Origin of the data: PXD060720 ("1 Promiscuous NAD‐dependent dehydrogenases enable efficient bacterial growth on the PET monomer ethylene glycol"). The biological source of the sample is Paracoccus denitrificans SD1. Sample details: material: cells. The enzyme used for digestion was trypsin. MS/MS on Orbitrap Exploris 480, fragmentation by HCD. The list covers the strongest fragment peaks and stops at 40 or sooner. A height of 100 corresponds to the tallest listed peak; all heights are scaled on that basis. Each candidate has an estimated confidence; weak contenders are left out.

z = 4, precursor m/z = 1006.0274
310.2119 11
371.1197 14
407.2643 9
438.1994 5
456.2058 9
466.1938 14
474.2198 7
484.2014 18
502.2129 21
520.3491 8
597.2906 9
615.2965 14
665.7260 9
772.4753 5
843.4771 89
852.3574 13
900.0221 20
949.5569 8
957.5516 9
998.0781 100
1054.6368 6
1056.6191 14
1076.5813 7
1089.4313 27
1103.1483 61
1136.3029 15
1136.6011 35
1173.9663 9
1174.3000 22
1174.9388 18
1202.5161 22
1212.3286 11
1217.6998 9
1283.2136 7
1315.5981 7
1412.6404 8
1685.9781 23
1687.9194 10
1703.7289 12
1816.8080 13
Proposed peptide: EGDSLIYQDEHGLMDLPLPVLPGPHQIVNAGTAIAALR
Match confidence: 0.90
Competing matches: none
Mods: none
Formula: C179H286N48O55S
Intensity explained: 69%
Bond coverage: 12 of 37
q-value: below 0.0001
Protein match: Dihydrofolate synthase/folylpolyglutamate synthase (Pden_1988, A1B3I6)
Position in protein: 227-264
Protein's organism: Paracoccus denitrificans
Observed mass: 4020.080 Da
Stretches of unproven order: E1-L5, Y7-D15, P22-I27, N29-A30, G31-R38
Assignments:
310.2119 11 internal LPV
371.1197 14 b4-H2O
407.2643 9 internal PLPV
438.1994 5 unassigned
456.2058 9 unassigned
466.1938 14 unassigned
474.2198 7 a5
484.2014 18 b5-H2O
502.2129 21 b5
520.3491 8 internal PLPVL
597.2906 9 b6-H2O
615.2965 14 b6
665.7260 9 y20+++
772.4753 5 y8
843.4771 89 y17++
852.3574 13 b15++
900.0221 20 y18++
949.5569 8 y19++
957.5516 9 y10
998.0781 100 y20++
1054.6368 6 y21++
1056.6191 14 y11
1076.5813 7 unassigned
1089.4313 27 unassigned
1103.1483 61 y22++
1136.3029 15 unassigned
1136.6011 35 unassigned
1173.9663 9 y33+++
1174.3000 22 y33+++ iso1
1174.9388 18 unassigned
1202.5161 22 unassigned
1212.3286 11 unassigned
1217.6998 9 unassigned
1283.2136 7 unassigned
1315.5981 7 unassigned
1412.6404 8 unassigned
1685.9781 23 unassigned
1687.9194 10 unassigned
1703.7289 12 b15
1816.8080 13 b16